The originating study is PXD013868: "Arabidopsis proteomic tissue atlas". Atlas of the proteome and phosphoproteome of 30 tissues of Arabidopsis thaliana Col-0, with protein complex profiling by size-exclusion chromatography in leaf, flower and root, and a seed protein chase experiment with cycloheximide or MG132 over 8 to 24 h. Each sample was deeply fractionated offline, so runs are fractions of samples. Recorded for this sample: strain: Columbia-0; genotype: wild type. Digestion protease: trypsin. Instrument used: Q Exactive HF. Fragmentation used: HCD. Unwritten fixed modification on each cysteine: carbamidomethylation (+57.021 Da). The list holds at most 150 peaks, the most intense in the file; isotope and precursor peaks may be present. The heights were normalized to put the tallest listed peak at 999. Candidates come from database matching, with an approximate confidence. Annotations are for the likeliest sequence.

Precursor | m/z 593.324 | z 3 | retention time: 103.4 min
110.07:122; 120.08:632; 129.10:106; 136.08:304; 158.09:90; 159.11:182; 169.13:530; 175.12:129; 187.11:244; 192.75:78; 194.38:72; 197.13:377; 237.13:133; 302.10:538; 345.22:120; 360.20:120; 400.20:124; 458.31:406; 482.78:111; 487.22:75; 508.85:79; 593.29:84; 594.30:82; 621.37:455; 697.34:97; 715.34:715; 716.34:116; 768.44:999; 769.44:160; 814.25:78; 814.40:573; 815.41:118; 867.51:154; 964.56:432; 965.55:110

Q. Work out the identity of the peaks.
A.
m/z 175.12: y1
m/z 345.22: y3
m/z 458.31: y4
m/z 621.37: y5
m/z 768.44: y6
m/z 867.51: y7
m/z 964.56: y8
m/z 482.78: y8++
m/z 237.13: b2
m/z 400.20: b3
m/z 487.22: b4
m/z 715.34: b6
m/z 814.40: b7
m/z 158.09: y1-NH3
m/z 697.34: b6-H2O
m/z 159.11: int(SV-CO)
m/z 169.13: int(VP-CO)
m/z 187.11: int(SV)
m/z 197.13: int(VP)
m/z 110.07: imm H
m/z 120.08: imm F
m/z 136.08: imm Y
m/z 769.44: y6 13C
m/z 815.41: b7 13C

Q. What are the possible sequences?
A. VHYSVEVPVFYLGLR
Chance of being right: 99%